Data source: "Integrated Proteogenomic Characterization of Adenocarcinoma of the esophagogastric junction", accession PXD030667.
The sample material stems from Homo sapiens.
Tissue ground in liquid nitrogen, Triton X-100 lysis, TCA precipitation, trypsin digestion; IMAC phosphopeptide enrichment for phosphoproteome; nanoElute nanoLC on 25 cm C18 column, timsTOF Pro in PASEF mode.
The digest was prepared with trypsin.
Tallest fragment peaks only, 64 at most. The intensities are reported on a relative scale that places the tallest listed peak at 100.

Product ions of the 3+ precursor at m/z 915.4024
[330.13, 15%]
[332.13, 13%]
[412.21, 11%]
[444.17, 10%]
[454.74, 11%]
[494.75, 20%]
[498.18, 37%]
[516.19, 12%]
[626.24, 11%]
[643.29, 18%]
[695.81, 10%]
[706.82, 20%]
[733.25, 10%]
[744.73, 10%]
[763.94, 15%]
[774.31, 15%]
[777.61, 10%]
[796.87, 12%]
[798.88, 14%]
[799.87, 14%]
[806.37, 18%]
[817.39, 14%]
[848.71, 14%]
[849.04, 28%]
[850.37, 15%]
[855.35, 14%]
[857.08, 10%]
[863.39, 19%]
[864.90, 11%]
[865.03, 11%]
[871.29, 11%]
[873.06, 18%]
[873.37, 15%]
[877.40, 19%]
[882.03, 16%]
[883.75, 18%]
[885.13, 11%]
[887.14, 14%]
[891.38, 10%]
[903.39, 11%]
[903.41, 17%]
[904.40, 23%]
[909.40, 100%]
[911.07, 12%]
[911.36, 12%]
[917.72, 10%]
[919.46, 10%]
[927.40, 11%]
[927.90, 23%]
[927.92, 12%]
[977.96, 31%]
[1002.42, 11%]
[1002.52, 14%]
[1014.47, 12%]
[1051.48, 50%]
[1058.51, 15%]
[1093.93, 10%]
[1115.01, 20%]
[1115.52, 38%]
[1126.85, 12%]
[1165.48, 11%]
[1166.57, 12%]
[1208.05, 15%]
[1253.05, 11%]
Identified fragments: 494.75 y8 2+, 706.82 y11 2+ +EKS(+79.97), 798.88 y13 2+ +AL, 863.39 y14 2+ +E, 927.92 y15 2+ +E, 1115.01 y18 2+ +QFV, 1208.05 y20 2+ +GE, 848.71 y21 3+ +E, 330.13 b3 +EAE, 516.19 b5 +GE, 927.40 b16 2+, 498.18 b5-H2O, 626.24 b6-H2O, 873.37 b8-NH3, 1002.42 b9-NH3, 909.40 precursor-H2O 3+, 849.04 y21 3+ M+1, 927.90 b16 2+ M+1
First choice: EAEGEQFVEEALEKS(+79.97)PC(+57.02)QTDVLR, 85%
Monoisotopic mass: 2743.2048 Da
Intensity explained: 37%
Cleavages seen: 9 of 22
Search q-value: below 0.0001
Observed mass: 2743.185 Da
Order not fixed by the main ion series: E1-A2, G4-E5, Q6-V8, A11-L12, E13-S15, C17-R23